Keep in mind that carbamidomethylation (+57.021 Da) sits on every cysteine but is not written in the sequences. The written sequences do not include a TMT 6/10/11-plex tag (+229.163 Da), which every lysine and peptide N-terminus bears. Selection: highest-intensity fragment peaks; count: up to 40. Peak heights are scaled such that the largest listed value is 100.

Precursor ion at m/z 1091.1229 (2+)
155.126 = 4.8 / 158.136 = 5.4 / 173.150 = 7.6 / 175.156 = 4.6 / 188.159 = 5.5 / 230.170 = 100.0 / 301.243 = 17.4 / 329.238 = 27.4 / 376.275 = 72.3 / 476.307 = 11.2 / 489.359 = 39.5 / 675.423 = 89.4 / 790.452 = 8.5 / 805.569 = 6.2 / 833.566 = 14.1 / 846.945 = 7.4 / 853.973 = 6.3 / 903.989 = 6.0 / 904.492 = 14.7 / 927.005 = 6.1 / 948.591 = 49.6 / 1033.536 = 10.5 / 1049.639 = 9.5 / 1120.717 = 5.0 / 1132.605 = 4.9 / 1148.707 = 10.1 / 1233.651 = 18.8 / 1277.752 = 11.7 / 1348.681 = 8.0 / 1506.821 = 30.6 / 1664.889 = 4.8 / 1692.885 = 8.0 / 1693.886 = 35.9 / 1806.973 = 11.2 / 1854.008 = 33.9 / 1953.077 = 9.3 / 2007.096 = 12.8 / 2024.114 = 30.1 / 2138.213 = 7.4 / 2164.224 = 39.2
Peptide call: VFKDTVENDGEIK (prob. 0.99)
Mods: only the fixed ones
Formula: C89[13C]12H164N19[15N]3O30
Theoretical neutral mass: 2180.2297 Da
Mass error: +0.7 ppm
Explained intensity: 73%
Bond coverage: 11 of 12
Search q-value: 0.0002
Species: Staphylococcus aureus
Peaks accounted for: 376.28 y1; 489.36 y2; 675.42 y4; 790.45 y5; 904.49 y6; 1033.54 y7; 1132.61 y8; 1233.65 y9; 1348.68 y10; 927.01 y12 2+; 329.24 b1; 476.31 b2; 833.57 b3; 948.59 b4; 1049.64 b5; 1148.71 b6; 1277.75 b7; 1506.82 b9; 1692.89 b11; 846.95 b11 2+; 301.24 a1; 805.57 a3; 1120.72 a6; 1664.89 a11; 230.17 cleaved tag

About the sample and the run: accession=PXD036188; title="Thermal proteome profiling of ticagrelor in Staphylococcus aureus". The sample originates from Staphylococcus aureus. Recorded for this sample: tmt mix: ticagrelor doses and temperatures (2D thermal proteome profiling). Protease: trypsin. Recorded on Q Exactive.